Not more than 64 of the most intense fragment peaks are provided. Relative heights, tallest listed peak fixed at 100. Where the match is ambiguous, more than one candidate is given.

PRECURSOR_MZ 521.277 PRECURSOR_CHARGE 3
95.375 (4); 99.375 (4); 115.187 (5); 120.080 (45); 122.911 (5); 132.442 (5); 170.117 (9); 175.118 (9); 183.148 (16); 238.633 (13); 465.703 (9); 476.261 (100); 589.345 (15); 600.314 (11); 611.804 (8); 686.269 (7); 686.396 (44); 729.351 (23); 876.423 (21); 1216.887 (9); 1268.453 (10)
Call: KWGDIEFPLPFGR
P(correct): 0.99
Competing matches: none in contention
Intensity explained: 76%
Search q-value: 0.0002
Precursor neutral mass: 1560.809 Da
Stretches of unproven order: K1-I5, P10-G12
Assignments: 476.261 is y4 | 120.080 is immonium F | 686.396 is y6 | 729.351 is b6 | 876.423 is b7 | 589.345 is y5 | 238.633 is y4++ | 600.314 is b5 | 175.118 is y1

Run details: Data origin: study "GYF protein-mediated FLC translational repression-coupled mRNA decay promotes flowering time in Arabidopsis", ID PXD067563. Taxon: Arabidopsis thaliana. Conditions of this sample: material: seedlings; time: 1 week old; genotype: wild type; treatment: GFP-Trap pull-down; extract: GFP-Trap immunoprecipitate, on-bead digest. Enzyme used for proteolysis: trypsin. Spectra were recorded on Orbitrap Eclipse using HCD fragmentation.